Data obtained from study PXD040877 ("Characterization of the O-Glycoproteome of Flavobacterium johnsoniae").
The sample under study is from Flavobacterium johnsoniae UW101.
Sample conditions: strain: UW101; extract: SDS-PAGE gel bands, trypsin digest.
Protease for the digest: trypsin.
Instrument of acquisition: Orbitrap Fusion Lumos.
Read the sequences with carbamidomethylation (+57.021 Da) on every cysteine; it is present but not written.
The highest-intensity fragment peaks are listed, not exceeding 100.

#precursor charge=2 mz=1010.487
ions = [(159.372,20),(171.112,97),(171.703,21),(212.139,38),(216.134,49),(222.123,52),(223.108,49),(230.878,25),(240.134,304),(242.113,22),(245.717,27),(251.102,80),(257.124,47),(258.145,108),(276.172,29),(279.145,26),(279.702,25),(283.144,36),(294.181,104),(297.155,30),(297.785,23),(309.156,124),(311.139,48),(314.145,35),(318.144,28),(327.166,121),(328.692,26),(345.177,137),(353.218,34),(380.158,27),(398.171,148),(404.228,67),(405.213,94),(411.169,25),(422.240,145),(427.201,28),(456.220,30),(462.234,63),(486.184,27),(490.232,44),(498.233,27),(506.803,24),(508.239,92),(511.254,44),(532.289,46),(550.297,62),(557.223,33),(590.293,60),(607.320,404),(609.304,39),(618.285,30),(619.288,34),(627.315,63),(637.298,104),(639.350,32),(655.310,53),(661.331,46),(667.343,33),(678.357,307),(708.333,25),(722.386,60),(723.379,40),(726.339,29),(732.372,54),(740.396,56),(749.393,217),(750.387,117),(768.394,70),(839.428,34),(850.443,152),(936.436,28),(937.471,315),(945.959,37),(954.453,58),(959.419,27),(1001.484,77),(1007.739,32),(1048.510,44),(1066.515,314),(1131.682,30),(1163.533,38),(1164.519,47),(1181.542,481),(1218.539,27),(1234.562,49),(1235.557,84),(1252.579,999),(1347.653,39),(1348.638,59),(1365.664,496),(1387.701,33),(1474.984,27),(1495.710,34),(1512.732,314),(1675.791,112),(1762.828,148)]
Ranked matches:
1) SK(ac)SYFIADESTAAGQQFK (leaning)
2) (ac)-SKSYFIADESTAAGQQFK (doubtful)
Protein match: Hypothetical lipoprotein (Fjoh_5006, A5F9W8)
Measured neutral mass: 2018.959 Da
Ion assignments, taking the likeliest candidate:
y2: 294.181
y3: 422.240
y4: 550.297
y5: 607.320
y6: 678.357
y7: 749.393
y8: 850.443
y9: 937.471
y10: 1066.515
y11: 1181.542
y12: 1252.579
y13: 1365.664
y14: 1512.732
y15: 1675.791
y16: 1762.828
b2: 258.145
b3: 345.177
b4: 508.239
b5: 655.310
b6: 768.394
b7: 839.428
b8: 954.453
y2-H2O: 276.172
y3-H2O: 404.228
y3-NH3: 405.213
y4-H2O: 532.289
y5-NH3: 590.293
y6-NH3: 661.331
y7-NH3: 732.372
y10-H2O: 1048.510
y11-H2O: 1163.533
y11-NH3: 1164.519
y12-H2O: 1234.562
y12-NH3: 1235.557
y12-NH3²⁺: 618.285
y13-H2O: 1347.653
y13-NH3: 1348.638
y14-NH3: 1495.710
b2-H2O: 240.134
b3-H2O: 327.166
b4-H2O: 490.232
b5-H2O: 637.298
b6-H2O: 750.387
b8-H2O: 936.436
a5: 627.315
a6: 740.396
parent-H2O²⁺: 1001.484
internal-SY-CO: 223.108
internal-SY: 251.102
internal-QQ: 257.124
internal-YF-CO: 283.144
internal-YF: 311.139
internal-GQQ: 314.145
internal-SYF-H2O: 380.158
internal-SYF: 398.171
internal-SYFI: 511.254